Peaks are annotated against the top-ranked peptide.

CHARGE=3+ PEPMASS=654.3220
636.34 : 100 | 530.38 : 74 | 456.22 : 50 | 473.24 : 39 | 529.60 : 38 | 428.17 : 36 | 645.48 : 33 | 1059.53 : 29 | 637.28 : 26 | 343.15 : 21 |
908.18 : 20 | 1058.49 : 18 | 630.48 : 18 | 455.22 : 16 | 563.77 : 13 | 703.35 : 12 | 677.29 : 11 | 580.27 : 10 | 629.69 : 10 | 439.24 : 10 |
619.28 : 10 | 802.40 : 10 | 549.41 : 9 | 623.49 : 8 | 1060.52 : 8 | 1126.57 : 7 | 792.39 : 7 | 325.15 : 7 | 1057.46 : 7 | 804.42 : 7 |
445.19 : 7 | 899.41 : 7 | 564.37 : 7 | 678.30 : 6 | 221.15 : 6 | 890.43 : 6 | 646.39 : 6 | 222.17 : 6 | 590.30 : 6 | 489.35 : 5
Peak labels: y5 590.30; y6 703.35; y7 802.40; b5 549.41; b6 677.29; b8++ 445.19; b10++ 530.38; b11++ 580.27; b12++ 629.69; b17++ 908.18; b3-H2O 343.15
Rank 1: SLC[Carbamidomethyl]STQPDGNVVIAC[Carbamidomethyl]LVQ
Reliability: highly likely, 90%
Modifications: carbamidomethylation on C3 and carbamidomethylation on C15 | Elemental formula: C81H137N23O29S2 | Share of listed intensity explained: 26% | Bond coverage: 8 of 17 | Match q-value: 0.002 | Source protein: Immunoglobulin heavy constant alpha 1 (IGHA1, P01876) | Position in protein: 12-29 | Protein's organism: Homo sapiens | Neutral mass: 1959.944 Da | Cleavage: one end was not made by the enzyme | Order not shown by the fragments: S1-T5, P7-D8, G9-N10, A14-V17

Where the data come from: Species: Homo sapiens. Recorded for this sample: method: Orbitrap Fusion Lumos, chymotrypsin digest, CID. Protease used: chymotrypsin. MS2 fragmentation method: CID. MS2 resolution: low (0.5 m/z tolerance).